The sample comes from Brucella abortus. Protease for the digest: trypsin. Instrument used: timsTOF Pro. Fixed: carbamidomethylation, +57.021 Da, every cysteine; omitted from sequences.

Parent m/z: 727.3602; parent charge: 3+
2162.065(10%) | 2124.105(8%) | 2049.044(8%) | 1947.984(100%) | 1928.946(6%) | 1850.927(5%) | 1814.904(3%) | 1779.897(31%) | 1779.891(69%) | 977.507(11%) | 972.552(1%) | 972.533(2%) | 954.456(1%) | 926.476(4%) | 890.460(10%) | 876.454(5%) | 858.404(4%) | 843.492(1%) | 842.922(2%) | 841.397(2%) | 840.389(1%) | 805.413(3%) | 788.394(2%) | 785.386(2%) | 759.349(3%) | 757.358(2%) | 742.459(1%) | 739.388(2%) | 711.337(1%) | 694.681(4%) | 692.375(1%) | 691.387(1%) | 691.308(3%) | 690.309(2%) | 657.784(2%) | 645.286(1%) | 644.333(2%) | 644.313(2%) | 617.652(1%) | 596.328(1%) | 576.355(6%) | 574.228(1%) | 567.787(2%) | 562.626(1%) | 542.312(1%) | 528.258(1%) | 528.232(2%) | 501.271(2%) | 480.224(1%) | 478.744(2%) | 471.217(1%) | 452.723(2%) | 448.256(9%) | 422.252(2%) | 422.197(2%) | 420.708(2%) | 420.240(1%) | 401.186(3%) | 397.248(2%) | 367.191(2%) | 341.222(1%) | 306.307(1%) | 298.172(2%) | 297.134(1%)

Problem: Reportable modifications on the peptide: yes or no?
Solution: No reportable modification.

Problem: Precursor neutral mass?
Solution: The value is 2179.059 Da, the product of (m/z − 1.00728) and 3.

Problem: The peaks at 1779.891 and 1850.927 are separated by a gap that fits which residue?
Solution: Taking the difference yields 71.036, in agreement with alanine (A), residue mass 71.037.

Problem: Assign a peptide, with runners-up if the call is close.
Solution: MTPAPTNEFTITANDKPGFK [99%]

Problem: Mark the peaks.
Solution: y4 (448.26), y5 (576.36), y6 (691.39), y7 (805.41), y8 (876.45), y9 (977.51), y11++ (596.33), y16 (1779.89), y16++ (890.46), y17 (1850.93), y17+++ (617.65), y18 (1947.98), y19 (2049.04), b4 (401.19), y7-NH3 (788.39), b5-H2O (480.22), b16-NH3++ (858.40), internal-PTNEFT (690.31)